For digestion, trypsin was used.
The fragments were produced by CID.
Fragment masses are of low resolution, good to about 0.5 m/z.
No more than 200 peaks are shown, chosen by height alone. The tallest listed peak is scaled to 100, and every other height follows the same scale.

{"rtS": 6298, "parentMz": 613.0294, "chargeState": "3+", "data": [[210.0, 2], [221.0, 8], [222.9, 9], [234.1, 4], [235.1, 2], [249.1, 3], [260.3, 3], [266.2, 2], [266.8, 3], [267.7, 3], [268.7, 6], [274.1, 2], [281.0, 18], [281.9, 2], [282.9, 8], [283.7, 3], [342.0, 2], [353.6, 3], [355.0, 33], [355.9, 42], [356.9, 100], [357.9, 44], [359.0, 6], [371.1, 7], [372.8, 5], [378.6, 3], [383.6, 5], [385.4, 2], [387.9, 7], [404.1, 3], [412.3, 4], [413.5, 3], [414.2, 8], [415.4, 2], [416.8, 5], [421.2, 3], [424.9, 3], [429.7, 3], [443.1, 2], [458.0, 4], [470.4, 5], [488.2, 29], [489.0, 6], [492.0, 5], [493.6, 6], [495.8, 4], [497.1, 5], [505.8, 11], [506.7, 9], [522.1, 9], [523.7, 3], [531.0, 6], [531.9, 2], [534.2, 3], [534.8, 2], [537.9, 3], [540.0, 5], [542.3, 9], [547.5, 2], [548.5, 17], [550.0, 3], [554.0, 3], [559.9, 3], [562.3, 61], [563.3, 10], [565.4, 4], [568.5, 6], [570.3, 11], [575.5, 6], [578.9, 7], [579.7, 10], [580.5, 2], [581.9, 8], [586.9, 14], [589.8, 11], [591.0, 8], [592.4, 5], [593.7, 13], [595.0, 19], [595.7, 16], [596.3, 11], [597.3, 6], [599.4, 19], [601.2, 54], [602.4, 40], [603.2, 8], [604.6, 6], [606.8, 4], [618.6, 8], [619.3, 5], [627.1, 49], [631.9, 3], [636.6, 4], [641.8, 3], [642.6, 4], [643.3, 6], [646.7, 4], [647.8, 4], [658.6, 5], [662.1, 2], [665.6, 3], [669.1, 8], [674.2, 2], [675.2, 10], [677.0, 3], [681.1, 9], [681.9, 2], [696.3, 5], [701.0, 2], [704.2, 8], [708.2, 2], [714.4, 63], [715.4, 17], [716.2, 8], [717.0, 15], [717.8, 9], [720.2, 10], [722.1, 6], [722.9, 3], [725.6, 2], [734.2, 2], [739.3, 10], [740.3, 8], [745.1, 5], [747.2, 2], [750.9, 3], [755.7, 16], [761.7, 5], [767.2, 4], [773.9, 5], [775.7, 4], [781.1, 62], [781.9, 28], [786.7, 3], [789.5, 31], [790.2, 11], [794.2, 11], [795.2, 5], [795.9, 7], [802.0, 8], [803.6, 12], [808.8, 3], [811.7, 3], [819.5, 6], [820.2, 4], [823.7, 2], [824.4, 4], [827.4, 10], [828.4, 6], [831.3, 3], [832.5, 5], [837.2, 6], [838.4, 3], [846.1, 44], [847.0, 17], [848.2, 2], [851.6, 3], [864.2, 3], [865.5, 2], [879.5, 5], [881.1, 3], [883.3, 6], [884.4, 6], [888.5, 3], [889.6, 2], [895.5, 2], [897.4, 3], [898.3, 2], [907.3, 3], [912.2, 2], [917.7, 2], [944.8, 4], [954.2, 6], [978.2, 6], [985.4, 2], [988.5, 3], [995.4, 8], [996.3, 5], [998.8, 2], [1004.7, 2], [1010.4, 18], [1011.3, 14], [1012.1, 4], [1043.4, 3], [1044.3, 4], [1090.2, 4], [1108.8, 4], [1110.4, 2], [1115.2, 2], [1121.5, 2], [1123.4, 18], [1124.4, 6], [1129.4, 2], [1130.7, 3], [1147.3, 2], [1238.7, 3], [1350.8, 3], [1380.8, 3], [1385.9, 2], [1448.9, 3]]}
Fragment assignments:
488.2 → y4+
601.2 → y5+ +I
714.4 → y6+ +I
827.4 → y7+ +I
414.2 → y7++
522.1 → y9++ +SE
717.0 → y12++ +EFI
534.2 → b4+
681.1 → b5+ +F
794.2 → b6+ +I
1010.4 → b8+ +SE
505.8 → b8++
1123.4 → b9+ +I
562.3 → b9++
618.6 → b10++ +I
675.2 → b11++ +I
789.5 → b13++ +EV
846.1 → b14++ +L
681.9 → b5+ M+1
715.4 → y6+ M+1
795.2 → b6+ M+1
828.4 → y7+ M+1
1011.3 → b8+ M+1
1124.4 → b9+ M+1
Likeliest peptide: KYLEFISEIIIEVLK 0.99
Share of listed intensity explained: 27%
Precursor neutral mass: 1836.066 Da
Cleavage: one end was not made by the enzyme
Order taken from the database: K1-L3, S7-E8, E12-V13